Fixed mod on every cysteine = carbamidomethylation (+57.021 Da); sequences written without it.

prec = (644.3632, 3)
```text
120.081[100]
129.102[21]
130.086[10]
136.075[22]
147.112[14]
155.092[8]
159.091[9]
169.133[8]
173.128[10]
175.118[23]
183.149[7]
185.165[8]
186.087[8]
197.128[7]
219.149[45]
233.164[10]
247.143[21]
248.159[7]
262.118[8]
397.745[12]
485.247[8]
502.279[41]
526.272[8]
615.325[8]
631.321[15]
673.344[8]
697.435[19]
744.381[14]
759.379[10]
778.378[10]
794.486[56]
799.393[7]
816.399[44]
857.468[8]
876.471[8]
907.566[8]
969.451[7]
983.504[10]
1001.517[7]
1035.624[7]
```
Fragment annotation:
  175.118 y_1
  697.435 y_6
  794.486 y_7
  397.745 y_7^2+
  907.566 y_8
  1035.624 y_9
  247.143 b_2
  219.149 a_2
  120.081 imm. F
Assignment: FVLVGDHQQLPPLVVNR, 90%
Modifications: none; Formula: C89H143N25O23; Calculated monoisotopic mass: 1930.0789 Da; Precursor mass error: -5.7 ppm; Intensity explained: 44%; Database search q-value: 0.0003; Protein match: DNA replication ATP-dependent helicase/nuclease DNA2 (Dna2, Q6ZQJ5); Organism: Mus musculus; Order taken from the database: F1-V2, L3-Q8, P12-N16
Another precursor seems to contribute: FLQHFAIGSIGQEPVMR, charge 3, m/z 644.00; its peaks: y_4 502.279, b_4 526.272, y_5 631.321, b_5 673.344, b_6 744.381, y_6 759.379, y_7 816.399, b_7 857.468, b_9 1001.517

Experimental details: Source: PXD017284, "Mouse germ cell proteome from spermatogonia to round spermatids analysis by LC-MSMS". The sample is from Mus musculus. The sample: material: male germ cells; fraction: fraction 5. Digestion enzyme: trypsin. Measured on Q Exactive HF (HCD).